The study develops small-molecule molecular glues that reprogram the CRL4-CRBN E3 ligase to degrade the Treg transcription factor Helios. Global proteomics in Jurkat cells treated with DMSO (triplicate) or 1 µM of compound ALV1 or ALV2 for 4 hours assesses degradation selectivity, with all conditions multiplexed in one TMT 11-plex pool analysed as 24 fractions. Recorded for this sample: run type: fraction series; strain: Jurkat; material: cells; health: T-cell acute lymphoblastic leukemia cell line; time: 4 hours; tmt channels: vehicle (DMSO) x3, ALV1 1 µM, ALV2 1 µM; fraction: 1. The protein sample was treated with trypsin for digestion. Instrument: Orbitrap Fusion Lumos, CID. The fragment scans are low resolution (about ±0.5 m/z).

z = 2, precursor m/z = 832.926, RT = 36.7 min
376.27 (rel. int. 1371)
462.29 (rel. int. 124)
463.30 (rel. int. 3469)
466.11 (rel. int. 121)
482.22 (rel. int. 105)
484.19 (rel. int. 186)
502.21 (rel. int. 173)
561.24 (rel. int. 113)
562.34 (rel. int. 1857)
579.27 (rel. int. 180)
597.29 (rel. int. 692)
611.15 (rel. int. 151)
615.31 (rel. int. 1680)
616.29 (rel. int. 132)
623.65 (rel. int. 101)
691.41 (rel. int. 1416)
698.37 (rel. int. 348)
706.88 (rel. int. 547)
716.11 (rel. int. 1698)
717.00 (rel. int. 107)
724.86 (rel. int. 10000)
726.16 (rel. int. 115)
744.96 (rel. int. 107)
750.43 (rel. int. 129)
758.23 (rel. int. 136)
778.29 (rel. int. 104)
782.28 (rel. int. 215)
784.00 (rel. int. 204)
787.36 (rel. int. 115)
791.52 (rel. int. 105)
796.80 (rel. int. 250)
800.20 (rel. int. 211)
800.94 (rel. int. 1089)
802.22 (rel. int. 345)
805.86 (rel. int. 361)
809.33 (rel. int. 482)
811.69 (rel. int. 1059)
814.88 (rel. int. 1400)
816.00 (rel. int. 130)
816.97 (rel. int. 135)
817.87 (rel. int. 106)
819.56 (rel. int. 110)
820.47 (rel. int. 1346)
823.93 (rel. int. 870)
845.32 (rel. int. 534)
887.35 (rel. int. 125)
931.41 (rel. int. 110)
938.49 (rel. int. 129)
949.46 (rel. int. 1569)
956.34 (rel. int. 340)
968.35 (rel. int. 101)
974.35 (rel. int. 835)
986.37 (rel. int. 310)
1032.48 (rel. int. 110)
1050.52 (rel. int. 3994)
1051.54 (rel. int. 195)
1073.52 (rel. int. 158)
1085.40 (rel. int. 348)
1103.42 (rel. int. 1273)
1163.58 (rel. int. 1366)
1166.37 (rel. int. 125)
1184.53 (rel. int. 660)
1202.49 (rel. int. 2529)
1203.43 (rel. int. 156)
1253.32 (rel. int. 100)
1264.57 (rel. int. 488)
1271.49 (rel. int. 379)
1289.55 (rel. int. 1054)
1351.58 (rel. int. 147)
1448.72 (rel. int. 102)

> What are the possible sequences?
#1 TDPSTLTEEEVSK(+229.16)	99%

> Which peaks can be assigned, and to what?
376.27 y1, 463.30 y2, 562.34 y3, 597.29 b6-H2O, 615.31 b6, 616.29 b6 iso1, 691.41 y4, 698.37 b7-H2O, 716.11 y11-H2O²⁺ or b7, 724.86 y11²⁺, 782.28 y12²⁺, 820.47 y5, 823.93 parent-H2O²⁺, 845.32 b8, 949.46 y6, 956.34 b9-H2O, 974.35 b9, 1050.52 y7, 1051.54 y7 iso1, 1085.40 b10-H2O, 1103.42 b10, 1163.58 y8, 1184.53 b11-H2O, 1202.49 b11, 1203.43 b11 iso1, 1264.57 y9, 1271.49 b12-H2O, 1289.55 b12

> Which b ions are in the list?
b6, b8, b9, b10, b11 and b12.

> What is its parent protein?
Monofunctional C1-tetrahydrofolate synthase, mitochondrial (MTHFD1L, Q6UB35), residues 548 to 560.